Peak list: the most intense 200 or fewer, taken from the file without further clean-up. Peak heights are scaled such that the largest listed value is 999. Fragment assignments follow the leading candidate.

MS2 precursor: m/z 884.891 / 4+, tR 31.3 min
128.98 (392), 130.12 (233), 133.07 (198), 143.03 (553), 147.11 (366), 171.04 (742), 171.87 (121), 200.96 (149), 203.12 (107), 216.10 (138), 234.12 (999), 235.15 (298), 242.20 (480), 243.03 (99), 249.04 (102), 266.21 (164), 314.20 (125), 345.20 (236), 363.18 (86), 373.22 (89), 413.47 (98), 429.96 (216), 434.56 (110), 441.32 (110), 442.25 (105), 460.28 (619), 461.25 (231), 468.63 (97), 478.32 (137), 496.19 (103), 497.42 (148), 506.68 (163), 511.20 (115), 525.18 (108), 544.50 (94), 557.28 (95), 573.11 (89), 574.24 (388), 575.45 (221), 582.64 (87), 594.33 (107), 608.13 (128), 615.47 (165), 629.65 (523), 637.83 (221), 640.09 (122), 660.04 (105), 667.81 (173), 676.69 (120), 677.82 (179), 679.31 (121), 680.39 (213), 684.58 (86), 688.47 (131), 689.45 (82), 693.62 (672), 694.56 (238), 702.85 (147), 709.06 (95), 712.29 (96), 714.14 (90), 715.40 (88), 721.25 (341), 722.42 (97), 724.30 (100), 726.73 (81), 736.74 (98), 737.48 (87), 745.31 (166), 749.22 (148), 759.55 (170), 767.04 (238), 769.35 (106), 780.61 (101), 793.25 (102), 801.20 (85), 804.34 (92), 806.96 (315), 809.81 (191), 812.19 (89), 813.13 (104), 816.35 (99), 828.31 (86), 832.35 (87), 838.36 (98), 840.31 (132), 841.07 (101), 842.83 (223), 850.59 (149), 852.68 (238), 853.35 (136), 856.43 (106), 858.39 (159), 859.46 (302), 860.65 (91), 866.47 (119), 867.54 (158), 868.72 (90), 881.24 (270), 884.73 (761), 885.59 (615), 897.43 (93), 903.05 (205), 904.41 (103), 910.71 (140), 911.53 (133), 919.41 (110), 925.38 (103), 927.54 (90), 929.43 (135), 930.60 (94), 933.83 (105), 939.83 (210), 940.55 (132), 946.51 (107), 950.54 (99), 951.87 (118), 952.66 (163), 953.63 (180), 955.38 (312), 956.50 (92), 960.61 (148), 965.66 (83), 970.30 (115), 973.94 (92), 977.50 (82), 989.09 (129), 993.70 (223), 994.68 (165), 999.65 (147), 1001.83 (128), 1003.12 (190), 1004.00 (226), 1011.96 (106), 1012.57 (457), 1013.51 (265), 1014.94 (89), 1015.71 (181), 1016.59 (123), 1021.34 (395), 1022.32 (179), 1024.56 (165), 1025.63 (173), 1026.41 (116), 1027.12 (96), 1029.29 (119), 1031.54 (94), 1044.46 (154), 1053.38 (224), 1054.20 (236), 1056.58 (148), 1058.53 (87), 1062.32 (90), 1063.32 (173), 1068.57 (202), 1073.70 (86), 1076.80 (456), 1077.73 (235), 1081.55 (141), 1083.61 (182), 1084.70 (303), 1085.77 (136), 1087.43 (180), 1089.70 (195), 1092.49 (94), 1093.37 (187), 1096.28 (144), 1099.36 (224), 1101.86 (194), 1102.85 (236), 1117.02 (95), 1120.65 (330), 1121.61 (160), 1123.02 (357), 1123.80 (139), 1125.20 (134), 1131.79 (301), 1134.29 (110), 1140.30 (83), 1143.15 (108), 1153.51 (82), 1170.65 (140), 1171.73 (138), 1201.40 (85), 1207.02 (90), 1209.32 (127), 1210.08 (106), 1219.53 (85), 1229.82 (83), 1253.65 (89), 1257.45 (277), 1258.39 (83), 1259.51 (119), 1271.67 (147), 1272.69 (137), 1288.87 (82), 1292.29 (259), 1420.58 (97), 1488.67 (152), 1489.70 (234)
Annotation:
y1 147.11
y2 234.12
y3 363.18
y4 460.28
y5 574.24
y6 721.25
y7 858.39
y8 955.38
y9 1012.57
y10 1083.61
y11 1170.65
y12 1271.67
y14 1488.67
y16^2 859.46
y19^2 1003.12
y20^2 1076.80
y31^3 1123.02
b2 171.04
b3 242.20
b7 680.39
b10 1021.34
b11 1120.65
b12 1257.45
b12^2 629.65
b13^2 693.62
y1-H2O 128.98
a2 143.03
y4 13C 461.25
y6 13C 722.42
y8 13C 956.50
y9 13C 1013.51
b10 13C 1022.32
b11 13C 1121.61
b12 13C 1258.39
y12 13C 1272.69
Peptide call: GLAEGDHGFHVHQFGDN[Deamidated]TQGC[Carbamidomethyl]TSAGPHFNPESK, 0.80; GLAEGDHGFHVHQFGDNTQ[Deamidated]GC[Carbamidomethyl]TSAGPHFNPESK, 0.10
These differ only in where the modification sits.
Organism: Sus scrofa
Observed mass: 3535.535 Da

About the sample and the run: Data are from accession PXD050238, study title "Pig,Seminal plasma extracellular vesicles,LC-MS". The sample analysed here came from Sus scrofa domesticus. Sample details: strain: Yorkshire; material: seminal plasma extracellular vesicles; extract: ultracentrifugation-isolated vesicles, urea lysis, FASP trypsin digest. The protease here was trypsin. Tandem mass spectra were obtained on Orbitrap Fusion by means of HCD fragmentation. Expect fragment mass errors of up to 0.5 m/z.